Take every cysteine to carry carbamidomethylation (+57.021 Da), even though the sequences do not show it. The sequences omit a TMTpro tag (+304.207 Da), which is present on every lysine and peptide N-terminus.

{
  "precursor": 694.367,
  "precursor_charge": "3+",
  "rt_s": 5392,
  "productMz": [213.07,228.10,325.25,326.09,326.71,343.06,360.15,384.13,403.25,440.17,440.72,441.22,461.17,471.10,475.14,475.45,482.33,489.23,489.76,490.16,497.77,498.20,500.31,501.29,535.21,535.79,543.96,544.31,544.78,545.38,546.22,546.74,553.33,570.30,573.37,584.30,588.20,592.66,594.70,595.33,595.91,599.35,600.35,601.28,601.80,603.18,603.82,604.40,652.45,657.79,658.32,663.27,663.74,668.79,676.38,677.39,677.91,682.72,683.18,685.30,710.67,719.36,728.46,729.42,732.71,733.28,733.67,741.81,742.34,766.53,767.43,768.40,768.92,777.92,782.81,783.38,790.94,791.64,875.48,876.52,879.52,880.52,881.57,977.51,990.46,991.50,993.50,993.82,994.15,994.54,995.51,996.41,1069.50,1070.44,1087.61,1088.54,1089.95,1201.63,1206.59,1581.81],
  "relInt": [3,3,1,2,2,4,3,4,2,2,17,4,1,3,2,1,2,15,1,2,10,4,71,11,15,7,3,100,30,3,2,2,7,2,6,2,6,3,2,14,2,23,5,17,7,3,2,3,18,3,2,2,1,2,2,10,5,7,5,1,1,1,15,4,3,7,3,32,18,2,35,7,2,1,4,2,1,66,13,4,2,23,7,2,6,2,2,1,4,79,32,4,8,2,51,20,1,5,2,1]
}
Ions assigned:
y4: 500.31
y5: 599.35
y6: 728.46
y7: 875.48
y8: 990.46
y9: 1087.61
y9(2+): 544.31
y10: 1201.63
y10(2+): 601.28
y11(2+): 657.79
b2: 553.33
b3: 652.45
b4: 767.43
b5: 880.52
b5(2+): 440.72
b6: 994.54
b6(2+): 497.77
b9(2+): 677.39
b10(2+): 741.81
b11: 1581.81
b11(2+): 791.64
y9-18: 1069.50
b6-17: 977.51
y9-18(2+) or b2-18: 535.21
y4 isotope: 501.29
y5 isotope: 600.35
y6 isotope: 729.42
b4 isotope: 768.40
y7 isotope: 876.52
b5 isotope: 881.57
y8 isotope: 991.50
b6 isotope: 995.51
y9-18 isotope: 1070.44
y9 isotope: 1088.54
Suggested sequence: TFVDLNPDFEVPVER 99%
PTMs: only the fixed ones; Chemical formula: C89[13C]7H146N20[15N]2O29; Cleavages seen: 10 of 14; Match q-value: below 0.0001; Order taken from the database: T1-F2, P12-R15

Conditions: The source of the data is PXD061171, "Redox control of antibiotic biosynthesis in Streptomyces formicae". Biological source: Streptomyces formicae. Conditions of this sample: material: whole-cell biomass; medium: SFM agar; time: 5 days growth. Proteins were digested with trypsin. Setup: Orbitrap Eclipse, CID. Fragment masses are of low resolution, good to about 0.5 m/z.